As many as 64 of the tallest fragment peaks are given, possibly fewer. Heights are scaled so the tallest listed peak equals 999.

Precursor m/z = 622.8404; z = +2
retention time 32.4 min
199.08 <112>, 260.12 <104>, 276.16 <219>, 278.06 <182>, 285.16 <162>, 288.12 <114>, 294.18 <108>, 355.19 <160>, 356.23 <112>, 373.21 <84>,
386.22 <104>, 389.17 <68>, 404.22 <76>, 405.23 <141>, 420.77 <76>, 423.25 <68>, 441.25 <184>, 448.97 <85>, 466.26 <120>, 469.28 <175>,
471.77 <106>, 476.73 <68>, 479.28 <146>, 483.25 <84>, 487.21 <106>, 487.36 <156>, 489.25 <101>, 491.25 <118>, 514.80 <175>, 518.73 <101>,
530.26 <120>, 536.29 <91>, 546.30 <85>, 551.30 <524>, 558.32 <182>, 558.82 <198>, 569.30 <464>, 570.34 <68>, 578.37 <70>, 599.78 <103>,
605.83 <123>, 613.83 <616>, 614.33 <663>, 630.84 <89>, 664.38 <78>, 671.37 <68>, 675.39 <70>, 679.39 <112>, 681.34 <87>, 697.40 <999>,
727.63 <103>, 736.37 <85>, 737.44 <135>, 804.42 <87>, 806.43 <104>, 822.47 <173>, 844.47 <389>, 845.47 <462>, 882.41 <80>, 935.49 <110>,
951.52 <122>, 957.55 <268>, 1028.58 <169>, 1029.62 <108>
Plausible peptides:
* ESAIFKQFFK | confident
Modified residues: none
Calculated mass: 1243.6601 Da
Matched intensity: 46%
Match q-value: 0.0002
Residues whose order the peaks leave open: F9-K10
Marked peaks: y2 at 294.18, y3 at 441.25, y4 at 569.30, y5 at 697.40, y6 at 844.47, y7 at 957.55, y7^2 at 479.28, y8 at 1028.58, y8^2 at 514.80, y9^2 at 558.32, b3 at 288.12, b7 at 804.42, b5-H2O at 530.26, a3 at 260.12, parent-H2O^2 at 613.83, y9^2 M+1 at 558.82, parent-H2O^2 M+1 at 614.33

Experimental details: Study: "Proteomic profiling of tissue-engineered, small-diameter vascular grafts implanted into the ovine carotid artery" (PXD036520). Species: Ovis aries. Proteomic profiling of biodegradable small-diameter tissue-engineered vascular grafts explanted from the sheep carotid artery after long-term implantation, to find molecular signatures of graft remodelling or failure. Grafts are compared with intact contralateral carotid arteries from the same animals. Proteolytic enzyme: trypsin. Data acquired on timsTOF Pro.